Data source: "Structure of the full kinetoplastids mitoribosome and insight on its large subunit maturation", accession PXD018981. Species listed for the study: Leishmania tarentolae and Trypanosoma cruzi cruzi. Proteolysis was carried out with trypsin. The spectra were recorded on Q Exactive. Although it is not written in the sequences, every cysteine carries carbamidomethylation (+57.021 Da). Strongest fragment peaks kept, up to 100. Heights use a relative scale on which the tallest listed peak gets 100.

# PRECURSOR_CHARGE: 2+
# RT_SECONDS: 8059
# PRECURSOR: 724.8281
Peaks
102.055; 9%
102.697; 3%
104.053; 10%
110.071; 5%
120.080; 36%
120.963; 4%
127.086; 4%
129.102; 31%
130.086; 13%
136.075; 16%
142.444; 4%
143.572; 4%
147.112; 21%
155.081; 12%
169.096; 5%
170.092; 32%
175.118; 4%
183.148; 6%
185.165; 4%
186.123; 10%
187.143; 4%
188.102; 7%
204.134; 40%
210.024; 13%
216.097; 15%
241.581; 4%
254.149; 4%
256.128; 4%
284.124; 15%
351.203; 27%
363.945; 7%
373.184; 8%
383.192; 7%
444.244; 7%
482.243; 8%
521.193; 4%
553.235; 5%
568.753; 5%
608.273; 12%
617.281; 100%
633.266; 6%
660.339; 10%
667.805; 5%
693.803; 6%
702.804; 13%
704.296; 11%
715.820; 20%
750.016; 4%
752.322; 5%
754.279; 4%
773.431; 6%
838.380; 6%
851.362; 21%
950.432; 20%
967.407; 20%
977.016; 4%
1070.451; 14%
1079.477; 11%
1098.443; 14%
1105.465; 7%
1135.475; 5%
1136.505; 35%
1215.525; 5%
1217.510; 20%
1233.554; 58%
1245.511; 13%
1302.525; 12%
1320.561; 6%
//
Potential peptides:
#1 GGTPGEVFAEMFGK with a sodium ion in place of a proton (+21.982 Da) (unlocalised) (confidence 0.90)
Measured neutral mass: 1447.642 Da
Identified fragments: 102.06 immonium E, 104.05 immonium M, 120.08 immonium F, 127.09 internal-PG-CO, 129.10 y1-H2O, 130.09 y1-NH3, 147.11 y1, 155.08 internal-PG, 186.12 y2-H2O, 188.10 a3, 204.13 y2, 216.10 b3, 256.13 internal-GTP, 284.12 internal-PGE, 351.20 y3, 383.19 internal-PGEV, 482.24 y4, 568.75 y10^2+, 608.27 y11-H2O^2+, 617.28 y11^2+, 633.27 y5, 667.81 y12^2+, 704.30 y6, 715.82 prec-H2O^2+, 851.36 y7, 950.43 y8, 967.41 b10, 1070.45 a11, 1079.48 y9, 1098.44 b11, 1136.51 y10, 1215.53 y11-H2O, 1233.55 y11, 1245.51 b12, 1302.53 b13